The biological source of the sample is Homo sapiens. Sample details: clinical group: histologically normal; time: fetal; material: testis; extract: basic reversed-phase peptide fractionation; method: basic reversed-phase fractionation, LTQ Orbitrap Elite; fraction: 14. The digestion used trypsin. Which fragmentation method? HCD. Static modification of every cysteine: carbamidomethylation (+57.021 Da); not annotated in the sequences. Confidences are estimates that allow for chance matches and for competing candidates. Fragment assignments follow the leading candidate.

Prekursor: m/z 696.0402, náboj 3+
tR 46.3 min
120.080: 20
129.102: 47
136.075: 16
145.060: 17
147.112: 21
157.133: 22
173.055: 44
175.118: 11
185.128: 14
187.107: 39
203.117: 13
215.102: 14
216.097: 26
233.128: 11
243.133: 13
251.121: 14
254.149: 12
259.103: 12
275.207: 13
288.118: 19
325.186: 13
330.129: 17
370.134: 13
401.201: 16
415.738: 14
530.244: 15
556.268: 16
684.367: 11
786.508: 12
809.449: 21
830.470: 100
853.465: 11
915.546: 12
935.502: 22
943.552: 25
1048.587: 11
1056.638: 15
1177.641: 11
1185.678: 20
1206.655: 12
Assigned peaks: y1 +K = 147.11 | y2 +K = 275.21 | y7 = 830.47 | y7^2 = 415.74 | y8 +L = 943.55 | y9 +L = 1056.64 | y10 +E = 1185.68 | b1 +[Carbamyl]-E = 173.06 | y1-H2O = 129.10 | b3-H2O = 370.13 | a1 = 145.06 | int(SAE) = 288.12 | int(ISAE) = 401.20 | int(PTNDK) = 556.27 | int(PTNDKK) = 684.37
Call: [Carbamyl]-ESQISAEIELLPTNDKKK (90%)
PTMs: carbamylation on the N-terminus
Chemical formula: C89H152N24O33
Theoretical neutral mass: 2085.0954 Da
Protein's organism: Homo sapiens
Measured neutral mass: 2085.099 Da
Stretches of unproven order: S2-I8, P12-K16